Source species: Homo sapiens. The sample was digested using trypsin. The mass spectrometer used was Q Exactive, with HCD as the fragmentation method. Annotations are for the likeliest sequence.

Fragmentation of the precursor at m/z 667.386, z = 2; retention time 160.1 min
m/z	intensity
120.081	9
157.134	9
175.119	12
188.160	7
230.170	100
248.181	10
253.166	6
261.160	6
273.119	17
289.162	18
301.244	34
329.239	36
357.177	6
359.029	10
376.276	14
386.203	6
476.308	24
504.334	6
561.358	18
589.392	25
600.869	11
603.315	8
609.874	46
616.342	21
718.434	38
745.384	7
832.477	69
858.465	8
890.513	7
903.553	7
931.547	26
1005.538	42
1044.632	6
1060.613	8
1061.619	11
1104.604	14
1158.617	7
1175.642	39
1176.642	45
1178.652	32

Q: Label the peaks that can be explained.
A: 616.342 = y5, 745.384 = y6 +E, 858.465 = y7 +L, 1005.538 = y8 +F, 329.239 = b1 +(tmt)-V, 476.308 = b2 +F, 589.392 = b3 +L, 718.434 = b4 +E, 832.477 = b5 +N, 931.547 = b6 +V, 1044.632 = b7 +I, 600.869 = b8^2+ +R, 273.119 = y2-NH3, 386.203 = y3-NH3, 301.244 = a1, 903.553 = a6, 261.160 = FL internal, 357.177 = LEN internal, 120.081 = Imm-F, 230.170 = tag ion

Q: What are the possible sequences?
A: (tmt)-VFLENVIRD (high, 99%)

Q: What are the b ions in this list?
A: b1, b2, b3, b4, b5, b6, b7 and b8.

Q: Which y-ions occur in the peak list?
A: y5, y6, y7 and y8.